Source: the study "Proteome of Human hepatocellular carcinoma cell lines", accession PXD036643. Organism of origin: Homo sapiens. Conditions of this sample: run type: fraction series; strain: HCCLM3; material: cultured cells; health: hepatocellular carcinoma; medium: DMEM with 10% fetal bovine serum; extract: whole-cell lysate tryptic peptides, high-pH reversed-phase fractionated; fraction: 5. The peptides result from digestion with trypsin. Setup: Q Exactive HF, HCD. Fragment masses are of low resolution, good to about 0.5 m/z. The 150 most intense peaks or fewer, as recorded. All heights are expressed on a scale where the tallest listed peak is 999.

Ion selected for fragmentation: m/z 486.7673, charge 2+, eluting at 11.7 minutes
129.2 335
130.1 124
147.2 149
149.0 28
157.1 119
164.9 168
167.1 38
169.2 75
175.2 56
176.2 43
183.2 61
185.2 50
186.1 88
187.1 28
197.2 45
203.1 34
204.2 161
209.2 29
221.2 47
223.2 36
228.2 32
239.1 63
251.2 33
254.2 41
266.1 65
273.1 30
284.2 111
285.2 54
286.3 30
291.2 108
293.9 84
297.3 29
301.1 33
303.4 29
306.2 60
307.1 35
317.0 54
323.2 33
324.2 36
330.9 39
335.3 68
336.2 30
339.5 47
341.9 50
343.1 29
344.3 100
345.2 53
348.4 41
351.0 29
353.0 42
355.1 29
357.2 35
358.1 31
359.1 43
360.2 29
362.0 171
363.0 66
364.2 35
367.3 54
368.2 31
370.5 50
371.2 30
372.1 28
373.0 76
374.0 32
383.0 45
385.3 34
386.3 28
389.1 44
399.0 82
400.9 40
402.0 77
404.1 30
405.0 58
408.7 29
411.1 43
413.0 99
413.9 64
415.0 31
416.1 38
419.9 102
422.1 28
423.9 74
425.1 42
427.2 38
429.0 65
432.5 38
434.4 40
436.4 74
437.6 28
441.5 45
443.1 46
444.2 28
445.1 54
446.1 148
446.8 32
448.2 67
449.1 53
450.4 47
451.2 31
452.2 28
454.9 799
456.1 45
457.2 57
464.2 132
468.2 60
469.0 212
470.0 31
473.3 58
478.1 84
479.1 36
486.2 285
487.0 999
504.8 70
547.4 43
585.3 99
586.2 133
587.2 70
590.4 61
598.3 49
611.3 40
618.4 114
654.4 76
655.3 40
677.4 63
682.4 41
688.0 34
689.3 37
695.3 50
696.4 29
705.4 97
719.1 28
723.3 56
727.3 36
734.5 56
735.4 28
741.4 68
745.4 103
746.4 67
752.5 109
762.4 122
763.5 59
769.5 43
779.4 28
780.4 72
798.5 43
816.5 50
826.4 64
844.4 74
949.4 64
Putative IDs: {"RPPLM[+15.9949]ASGK": 0.99}
Modifications: oxidation on M5; Chemical formula: C41H73N13O12S; Monoisotopic mass: 971.5222 Da; Mass error: -2.2 ppm
Annotation:
ion	m/z
y1	147.2
y2	204.2
y3	291.2
y8	816.5
b2	254.2
b4	464.2
b5	611.3
b6	682.4
b7	769.5
b8	826.4
y2-H2O	186.1
b7-NH3	752.5
a1	129.2
a4	436.4